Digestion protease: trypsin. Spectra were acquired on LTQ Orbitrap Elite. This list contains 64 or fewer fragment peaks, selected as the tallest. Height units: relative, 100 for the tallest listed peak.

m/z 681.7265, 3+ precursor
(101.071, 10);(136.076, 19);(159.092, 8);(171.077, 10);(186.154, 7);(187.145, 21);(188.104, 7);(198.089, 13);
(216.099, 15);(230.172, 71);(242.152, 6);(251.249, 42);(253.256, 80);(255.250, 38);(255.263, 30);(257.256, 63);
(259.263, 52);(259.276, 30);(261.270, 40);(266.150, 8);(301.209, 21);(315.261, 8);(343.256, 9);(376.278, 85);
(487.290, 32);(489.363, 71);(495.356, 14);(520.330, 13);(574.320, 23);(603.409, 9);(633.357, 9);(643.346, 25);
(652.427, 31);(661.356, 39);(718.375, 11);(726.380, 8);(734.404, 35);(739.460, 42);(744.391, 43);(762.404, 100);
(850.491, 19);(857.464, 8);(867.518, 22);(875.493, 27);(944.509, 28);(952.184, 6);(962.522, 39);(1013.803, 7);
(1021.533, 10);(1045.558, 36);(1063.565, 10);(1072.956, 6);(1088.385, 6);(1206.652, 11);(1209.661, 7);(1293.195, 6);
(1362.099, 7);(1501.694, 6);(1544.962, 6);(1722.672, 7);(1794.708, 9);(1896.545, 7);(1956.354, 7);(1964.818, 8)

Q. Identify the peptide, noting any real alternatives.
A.
1. [TMT6plex]-AWSSTLSTLQSYIK[TMT6plex] (0.99)

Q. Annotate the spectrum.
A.
mz,ion
376.278,y1
489.363,y2
652.427,y3
739.460,y4
867.518,y5
301.209,b1
487.290,b2
574.320,b3
661.356,b4
762.404,b5
875.493,b6
962.522,b7
1063.565,b8
850.491,y5-NH3
643.346,b4-H2O
744.391,b5-H2O
944.509,b7-H2O
1045.558,b8-H2O
633.357,a4
734.404,a5
188.104,int QS-CO
198.089,int QS-H2O
216.099,int QS
242.152,int LQ
101.071,imm. Q
136.076,imm. Y
159.092,imm. W
230.172,tag ion

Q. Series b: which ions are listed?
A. b1, b2, b3, b4, b5, b6, b7 and b8.